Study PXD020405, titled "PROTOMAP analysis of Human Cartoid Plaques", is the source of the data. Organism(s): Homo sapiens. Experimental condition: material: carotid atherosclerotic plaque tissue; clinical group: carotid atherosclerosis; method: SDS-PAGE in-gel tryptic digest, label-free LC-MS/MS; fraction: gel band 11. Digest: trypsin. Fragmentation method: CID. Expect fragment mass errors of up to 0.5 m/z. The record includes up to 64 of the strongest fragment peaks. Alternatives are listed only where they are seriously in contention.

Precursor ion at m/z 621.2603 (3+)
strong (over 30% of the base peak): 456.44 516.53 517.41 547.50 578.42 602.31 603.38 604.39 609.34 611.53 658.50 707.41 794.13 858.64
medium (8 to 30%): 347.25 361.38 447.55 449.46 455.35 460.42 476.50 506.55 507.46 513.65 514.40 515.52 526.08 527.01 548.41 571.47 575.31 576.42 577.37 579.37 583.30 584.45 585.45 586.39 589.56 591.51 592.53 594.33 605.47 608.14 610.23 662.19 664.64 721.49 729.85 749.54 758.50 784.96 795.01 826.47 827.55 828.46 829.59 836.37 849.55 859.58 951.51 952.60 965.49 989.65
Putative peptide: E[Methyl]HGQC[Carbamidomethyl]ADVDEC[Carbamidomethyl]SLAEK
Assignment confidence: toss-up
Could also be: EHGQC[Carbamidomethyl]AD[Methyl]VDEC[Carbamidomethyl]SLAEK (long shot); EHGQC[Carbamidomethyl]ADVD[Methyl]EC[Carbamidomethyl]SLAEK (long shot)
The site of the modification is ambiguous.
Protein match: Protein disulfide isomerase CRELD2 (CRELD2, Q6UXH1)
Position in protein: 284-299
Species: Homo sapiens
Peak labels, taking the likeliest candidate: y3+ = 347.25 | y4+ = 460.42 | y5+ = 547.50 | y6+ = 707.41 | y7+ = 836.37 | y8+ = 951.51 | y8++ = 476.50 | y9++ = 526.08 | y10++ = 583.30 | b8++ = 456.44 | b10++ = 578.42 | b11++ = 658.50 | b13++ = 758.50 | b14++ = 794.13 | b15++ = 858.64 | y5+ 13C = 548.41 | y8+ 13C = 952.60